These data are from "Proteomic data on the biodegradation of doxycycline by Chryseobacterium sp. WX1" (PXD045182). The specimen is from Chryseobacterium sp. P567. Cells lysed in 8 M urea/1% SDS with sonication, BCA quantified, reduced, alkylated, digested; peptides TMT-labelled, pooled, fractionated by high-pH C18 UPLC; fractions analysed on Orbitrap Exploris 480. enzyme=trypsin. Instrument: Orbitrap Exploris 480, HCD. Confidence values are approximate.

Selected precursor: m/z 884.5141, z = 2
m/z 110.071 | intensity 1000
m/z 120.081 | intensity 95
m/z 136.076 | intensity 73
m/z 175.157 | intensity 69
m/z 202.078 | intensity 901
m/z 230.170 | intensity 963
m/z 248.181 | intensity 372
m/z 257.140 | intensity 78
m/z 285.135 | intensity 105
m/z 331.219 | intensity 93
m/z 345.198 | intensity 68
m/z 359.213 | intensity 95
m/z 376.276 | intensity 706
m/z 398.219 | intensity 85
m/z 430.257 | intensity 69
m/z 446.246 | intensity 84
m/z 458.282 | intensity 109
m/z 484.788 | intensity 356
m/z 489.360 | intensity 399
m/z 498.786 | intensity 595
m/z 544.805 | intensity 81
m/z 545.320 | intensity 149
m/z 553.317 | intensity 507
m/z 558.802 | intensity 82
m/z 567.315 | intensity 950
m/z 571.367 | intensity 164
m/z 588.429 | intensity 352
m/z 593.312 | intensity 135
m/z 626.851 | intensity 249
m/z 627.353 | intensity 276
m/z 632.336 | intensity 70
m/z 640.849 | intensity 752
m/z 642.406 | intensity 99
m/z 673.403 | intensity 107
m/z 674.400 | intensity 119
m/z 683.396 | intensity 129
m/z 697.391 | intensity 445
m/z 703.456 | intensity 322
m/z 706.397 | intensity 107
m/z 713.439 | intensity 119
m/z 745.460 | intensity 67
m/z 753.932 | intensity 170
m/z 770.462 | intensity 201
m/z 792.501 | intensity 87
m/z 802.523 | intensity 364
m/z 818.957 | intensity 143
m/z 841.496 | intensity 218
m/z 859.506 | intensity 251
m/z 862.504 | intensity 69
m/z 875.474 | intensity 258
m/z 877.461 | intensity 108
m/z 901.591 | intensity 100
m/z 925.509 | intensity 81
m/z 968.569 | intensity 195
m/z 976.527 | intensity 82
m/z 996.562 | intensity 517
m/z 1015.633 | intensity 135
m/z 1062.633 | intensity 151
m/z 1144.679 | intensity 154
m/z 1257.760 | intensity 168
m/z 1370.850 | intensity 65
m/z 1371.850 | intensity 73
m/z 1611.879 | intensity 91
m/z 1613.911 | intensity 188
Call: (tmt)-ESFIGNVTTTLK(tmt), probable
Modified residues: a TMT 6/10/11-plex tag on the N-terminus and a TMT 6/10/11-plex tag on K12
Theoretical neutral mass: 1767.0184 Da
Mass error: -2.7 ppm
Intensity explained: 20%
Cleavages seen: 8 of 11
Observed mass: 1767.014 Da
Peptide ends: one end was not made by the enzyme
Marked peaks:
- immonium F, 120.081
- cleaved tag, 230.170
- a(1), 331.219
- b(1), 359.213
- y(1), 376.276
- b(2), 446.246
- y(2), 489.360
- b(3), 593.312
- b(4), 706.397
- y(5), 792.501
- b(6), 877.461
- b(7), 976.527
- y(8), 1062.633